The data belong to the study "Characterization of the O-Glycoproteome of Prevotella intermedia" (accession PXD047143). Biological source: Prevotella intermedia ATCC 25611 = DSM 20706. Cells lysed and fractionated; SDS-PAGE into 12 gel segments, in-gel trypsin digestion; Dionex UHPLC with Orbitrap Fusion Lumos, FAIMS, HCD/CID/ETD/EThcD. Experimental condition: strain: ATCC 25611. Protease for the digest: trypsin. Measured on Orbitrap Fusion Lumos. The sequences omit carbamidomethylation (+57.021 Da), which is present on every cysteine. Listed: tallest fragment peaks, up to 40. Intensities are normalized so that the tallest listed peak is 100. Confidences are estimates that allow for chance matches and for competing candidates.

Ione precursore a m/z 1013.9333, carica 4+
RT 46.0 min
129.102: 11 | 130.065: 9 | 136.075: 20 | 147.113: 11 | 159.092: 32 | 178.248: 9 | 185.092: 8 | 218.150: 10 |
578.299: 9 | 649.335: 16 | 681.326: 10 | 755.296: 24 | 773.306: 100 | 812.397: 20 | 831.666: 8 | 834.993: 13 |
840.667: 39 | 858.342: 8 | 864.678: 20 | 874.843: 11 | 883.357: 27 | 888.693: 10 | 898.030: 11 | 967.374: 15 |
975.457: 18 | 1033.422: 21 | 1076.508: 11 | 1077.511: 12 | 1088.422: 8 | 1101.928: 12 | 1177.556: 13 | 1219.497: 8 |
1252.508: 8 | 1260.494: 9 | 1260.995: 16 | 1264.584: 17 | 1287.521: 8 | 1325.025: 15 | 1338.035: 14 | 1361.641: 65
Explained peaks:
y1+ +K 147.113
y2+ +A 218.150
y5+ +CSL 578.299
y6+ +A 649.335
y7+ +Y 812.397
y8+ +Y 975.457
y9+ +T 1076.508
y10+ +T 1177.556
y11+ +S 1264.584
y12+ +P 1361.641
y12++ 681.326
b6+ 773.306
b8+ +PY 1033.422
b9+ +W 1219.497
b15++ 967.374
b20++ 1260.494
y1-H2O+ 129.102
b6-H2O+ 755.296
b18-NH3++ 1101.928
b22-NH3++ 1338.035
int. PS 185.092
immonium Y 136.075
immonium W 159.092
y9+ iso1 1077.511
b20++ iso1 1260.995
Proposed peptides:
1. EDREQDPYWNQYGVDNATWNATPSTTYYACSLAK and a potassium ion in place of a proton (+37.956 Da), position not fixed by the fragments 40%